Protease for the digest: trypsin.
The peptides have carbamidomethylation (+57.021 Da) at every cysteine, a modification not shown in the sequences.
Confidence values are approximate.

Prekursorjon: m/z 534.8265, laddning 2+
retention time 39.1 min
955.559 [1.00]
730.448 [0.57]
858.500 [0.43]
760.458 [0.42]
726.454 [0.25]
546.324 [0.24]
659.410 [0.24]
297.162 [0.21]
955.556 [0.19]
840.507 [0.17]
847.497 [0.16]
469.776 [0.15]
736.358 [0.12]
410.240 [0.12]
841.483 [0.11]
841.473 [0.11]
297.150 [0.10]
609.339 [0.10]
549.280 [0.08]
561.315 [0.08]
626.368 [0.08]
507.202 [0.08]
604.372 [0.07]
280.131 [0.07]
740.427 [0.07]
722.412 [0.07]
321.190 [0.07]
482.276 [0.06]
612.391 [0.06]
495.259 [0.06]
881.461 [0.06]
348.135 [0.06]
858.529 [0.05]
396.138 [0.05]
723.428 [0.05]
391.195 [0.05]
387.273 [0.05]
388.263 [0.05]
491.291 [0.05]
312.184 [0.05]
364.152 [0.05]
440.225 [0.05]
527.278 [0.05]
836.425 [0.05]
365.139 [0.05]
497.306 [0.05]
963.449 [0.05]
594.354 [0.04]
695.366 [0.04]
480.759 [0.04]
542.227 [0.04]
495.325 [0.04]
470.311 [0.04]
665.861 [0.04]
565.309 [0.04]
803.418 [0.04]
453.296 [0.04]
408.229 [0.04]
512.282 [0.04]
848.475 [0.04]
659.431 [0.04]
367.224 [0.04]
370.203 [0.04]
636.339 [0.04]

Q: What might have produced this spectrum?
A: IPQAIAQLSK
Match confidence: 0.99

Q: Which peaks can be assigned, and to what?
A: 321.190 [b3-H2O], 410.240 [b4], 469.776 [y9-NH3 2+], 546.324 [y5], 594.354 [b6], 609.339 [internal-PQAIAQ], 659.410 [y6], 722.412 [b7], 730.448 [y7], 840.507 [y8-H2O], 841.473 [y8-NH3], 858.500 [y8], 955.556 [y9]

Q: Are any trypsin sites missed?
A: Missed cleavages: none.

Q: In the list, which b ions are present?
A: b4, b6 and b7.

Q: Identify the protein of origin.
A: NADH dehydrogenase [ubiquinone] 1 alpha subcomplex subunit 9, mitochondrial (NDUFA9, Q16795), residues 148 to 157.